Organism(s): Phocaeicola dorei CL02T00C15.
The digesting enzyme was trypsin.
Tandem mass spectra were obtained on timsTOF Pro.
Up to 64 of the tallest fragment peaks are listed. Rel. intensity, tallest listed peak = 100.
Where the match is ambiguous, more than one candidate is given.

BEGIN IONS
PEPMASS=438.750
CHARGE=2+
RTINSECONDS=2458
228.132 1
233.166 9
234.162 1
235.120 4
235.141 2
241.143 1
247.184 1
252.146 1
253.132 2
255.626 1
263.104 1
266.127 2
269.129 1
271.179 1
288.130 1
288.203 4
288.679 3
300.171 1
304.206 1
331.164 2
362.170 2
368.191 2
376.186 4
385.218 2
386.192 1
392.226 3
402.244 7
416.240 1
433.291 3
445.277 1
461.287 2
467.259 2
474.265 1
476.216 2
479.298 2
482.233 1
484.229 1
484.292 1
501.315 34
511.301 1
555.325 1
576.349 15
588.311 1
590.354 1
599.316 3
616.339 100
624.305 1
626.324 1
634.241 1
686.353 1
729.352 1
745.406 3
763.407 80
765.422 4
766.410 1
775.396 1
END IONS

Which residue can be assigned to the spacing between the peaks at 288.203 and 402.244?
The gap equals 114.041 and corresponds to asparagine (N), which has a residue mass of 114.043.

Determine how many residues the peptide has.
Length: 7 residues.

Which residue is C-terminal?
R = arginine.

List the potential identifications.
* IFDVNLR - 0.99

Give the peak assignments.
228.132 is internal NL, 233.166 is a2, 263.104 is internal FD, 271.179 is y2-NH3, 288.203 is y2, 362.170 is internal FDV, 376.186 is b3, 385.218 is y3-NH3, 402.244 is y3, 476.216 is internal FDVN, 484.292 is y4-NH3, 501.315 is y4, 599.316 is y5-NH3, 616.339 is y5, 763.407 is y6

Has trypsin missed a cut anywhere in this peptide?
There are none.

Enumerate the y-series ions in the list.
y2, y3, y4, y5 and y6.

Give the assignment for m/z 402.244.
Peak m/z 402.244 -> y3: the last 3 residues (NLR), charge 1+.